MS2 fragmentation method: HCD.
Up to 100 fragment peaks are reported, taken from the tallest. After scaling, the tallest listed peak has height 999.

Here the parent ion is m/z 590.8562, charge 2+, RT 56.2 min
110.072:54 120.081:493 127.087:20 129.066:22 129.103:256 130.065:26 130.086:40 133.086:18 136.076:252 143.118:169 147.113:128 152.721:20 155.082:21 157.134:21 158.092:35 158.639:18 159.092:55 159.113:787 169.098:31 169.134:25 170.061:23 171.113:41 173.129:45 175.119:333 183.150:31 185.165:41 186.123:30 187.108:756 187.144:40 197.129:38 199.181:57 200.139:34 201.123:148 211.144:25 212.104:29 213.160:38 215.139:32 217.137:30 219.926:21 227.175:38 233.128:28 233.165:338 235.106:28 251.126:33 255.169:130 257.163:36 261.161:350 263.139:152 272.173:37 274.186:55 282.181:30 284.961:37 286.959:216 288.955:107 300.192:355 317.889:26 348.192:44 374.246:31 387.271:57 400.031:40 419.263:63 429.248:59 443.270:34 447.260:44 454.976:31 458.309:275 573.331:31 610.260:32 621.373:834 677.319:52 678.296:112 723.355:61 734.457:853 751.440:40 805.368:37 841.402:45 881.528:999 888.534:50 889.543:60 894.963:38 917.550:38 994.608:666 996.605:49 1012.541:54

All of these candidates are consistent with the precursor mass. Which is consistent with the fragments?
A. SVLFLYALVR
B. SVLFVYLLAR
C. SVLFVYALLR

The answer is A, SVLFLYALVR. Ion matches (b and y): 11 for A, 7 for B and 7 for C.

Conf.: confident
Peak assignments:
mz,ion
175.119,y1
274.186,y2
387.271,y3
458.309,y4
621.373,y5
734.457,y6
881.528,y7
994.608,y8
187.108,b2
300.192,b3
447.260,b4
158.092,y1-NH3
257.163,y2-NH3
169.098,b2-H2O
282.181,b3-H2O
429.248,b4-H2O
159.113,a2
419.263,a4
185.165,VL-CO internal
213.160,VL internal
233.165,LF-CO internal
235.106,YA internal
261.161,LF internal
348.192,LYA internal
374.246,LFL internal
120.081,Imm-F
136.076,Imm-Y